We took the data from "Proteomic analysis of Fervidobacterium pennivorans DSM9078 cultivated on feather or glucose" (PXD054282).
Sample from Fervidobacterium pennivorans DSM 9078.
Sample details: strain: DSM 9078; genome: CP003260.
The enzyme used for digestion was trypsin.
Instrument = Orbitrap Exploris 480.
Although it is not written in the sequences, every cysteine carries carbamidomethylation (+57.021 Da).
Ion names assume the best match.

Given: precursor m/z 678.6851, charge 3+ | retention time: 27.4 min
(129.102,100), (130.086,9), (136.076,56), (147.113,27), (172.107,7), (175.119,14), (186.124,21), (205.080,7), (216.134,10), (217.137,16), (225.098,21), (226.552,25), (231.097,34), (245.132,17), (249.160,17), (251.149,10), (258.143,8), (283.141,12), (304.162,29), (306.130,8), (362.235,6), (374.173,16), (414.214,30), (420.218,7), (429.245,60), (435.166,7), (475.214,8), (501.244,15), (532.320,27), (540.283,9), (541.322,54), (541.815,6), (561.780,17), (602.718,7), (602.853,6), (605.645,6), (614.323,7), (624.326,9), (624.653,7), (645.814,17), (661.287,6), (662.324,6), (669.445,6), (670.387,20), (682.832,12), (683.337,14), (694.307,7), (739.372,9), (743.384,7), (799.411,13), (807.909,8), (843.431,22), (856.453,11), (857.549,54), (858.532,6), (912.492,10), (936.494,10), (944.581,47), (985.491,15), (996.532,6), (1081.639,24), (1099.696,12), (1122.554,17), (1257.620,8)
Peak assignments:
129.102  y(1)-H2O
130.086  y(1)-NH3
136.076  Y immonium
147.113  y(1)
258.143  y(2)-NH3
283.141  internal QPG
429.245  y(4)
540.283  y(5)-NH3
561.780  y(10) 2+
624.326  y(17) 3+
670.387  y(6)
682.832  b(12) 2+
683.337  b(12) 2+ 13C
739.372  b(13) 2+
799.411  b(7)
807.909  y(14) 2+
843.431  y(15) 2+
856.453  y(8)
912.492  b(8)
985.491  y(9)
1122.554  y(10)
Hits:
1) YGKAELHIHEDAIQPGQK (99%)
Modified residues: none | Formula: C90H140N26O28 | Intensity explained: 41% | Bonds covered: 11 of 17 | Organism: Fervidobacterium pennivorans | Peptide ends: one end was not made by the enzyme | Stretches of unproven order: G2-K3, E5-H7, D11-A12, P15-Q17